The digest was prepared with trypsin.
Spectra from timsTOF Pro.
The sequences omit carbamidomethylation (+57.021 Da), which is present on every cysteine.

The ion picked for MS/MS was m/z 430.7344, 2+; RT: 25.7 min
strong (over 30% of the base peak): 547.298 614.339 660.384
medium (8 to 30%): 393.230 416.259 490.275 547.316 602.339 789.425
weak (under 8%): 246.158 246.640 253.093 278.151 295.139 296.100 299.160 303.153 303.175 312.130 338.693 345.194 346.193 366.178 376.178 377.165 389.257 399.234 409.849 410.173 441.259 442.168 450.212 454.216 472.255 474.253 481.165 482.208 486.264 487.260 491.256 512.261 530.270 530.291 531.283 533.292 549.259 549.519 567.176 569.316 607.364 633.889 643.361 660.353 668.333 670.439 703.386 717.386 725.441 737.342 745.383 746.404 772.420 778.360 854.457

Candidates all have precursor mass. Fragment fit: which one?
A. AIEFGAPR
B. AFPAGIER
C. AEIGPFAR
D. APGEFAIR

Option C, AEIGPFAR. Totals of matched b and y ions: 2 for A, 1 for B, 6 for C and 1 for D.

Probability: 0.99
Interpreted peaks: 246.158 y(2), 393.230 y(3), 490.275 y(4), 530.270 y(5)-NH3, 547.298 y(5), 643.361 y(6)-NH3, 660.384 y(6), 668.333 b(7)-H2O, 789.425 y(7)